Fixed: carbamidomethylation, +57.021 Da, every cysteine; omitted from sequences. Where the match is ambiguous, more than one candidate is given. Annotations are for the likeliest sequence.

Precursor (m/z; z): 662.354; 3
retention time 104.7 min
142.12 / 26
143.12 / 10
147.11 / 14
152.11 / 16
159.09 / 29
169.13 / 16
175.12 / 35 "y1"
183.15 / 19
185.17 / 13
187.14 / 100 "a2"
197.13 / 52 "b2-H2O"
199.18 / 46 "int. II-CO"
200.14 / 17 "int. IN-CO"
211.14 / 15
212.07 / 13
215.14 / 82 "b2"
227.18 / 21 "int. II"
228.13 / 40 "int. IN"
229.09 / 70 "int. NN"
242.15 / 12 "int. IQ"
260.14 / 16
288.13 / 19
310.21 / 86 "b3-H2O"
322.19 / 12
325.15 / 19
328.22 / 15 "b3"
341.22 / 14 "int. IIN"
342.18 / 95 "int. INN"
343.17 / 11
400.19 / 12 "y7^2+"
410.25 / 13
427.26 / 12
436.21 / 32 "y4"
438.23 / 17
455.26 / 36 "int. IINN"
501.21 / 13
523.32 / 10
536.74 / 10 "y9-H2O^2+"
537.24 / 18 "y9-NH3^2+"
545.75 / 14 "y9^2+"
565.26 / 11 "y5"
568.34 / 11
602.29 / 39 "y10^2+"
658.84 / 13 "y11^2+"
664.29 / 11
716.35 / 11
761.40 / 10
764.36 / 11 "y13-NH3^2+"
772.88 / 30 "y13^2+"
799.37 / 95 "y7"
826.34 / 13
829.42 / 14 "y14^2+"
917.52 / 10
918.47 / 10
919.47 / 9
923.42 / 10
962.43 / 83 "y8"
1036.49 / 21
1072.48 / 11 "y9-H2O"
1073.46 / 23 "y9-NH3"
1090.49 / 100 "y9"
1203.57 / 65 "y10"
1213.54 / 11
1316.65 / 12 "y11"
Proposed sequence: LTIINNLIQYHPESSSR (confidence 99%)
Modified residues: none
Calculated monoisotopic mass: 1984.0378 Da
Explained intensity: 75%
Bonds covered: 11 of 16
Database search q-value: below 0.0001
Protein match: ACT domain-containing protein ACR (LOC100803191, C6TIK4)
Location: 166-182
Measured neutral mass: 1984.040 Da
Stretches of unproven order: L1-T2, H11-P12

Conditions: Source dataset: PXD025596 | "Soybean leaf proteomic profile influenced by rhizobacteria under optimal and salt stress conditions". Source organism: Glycine max. Conditions of this sample: material: leaf; setting: growth chamber, vermiculite; time: 28 days after planting. Peptides were produced with trypsin as the protease. Data were collected on Q Exactive HF.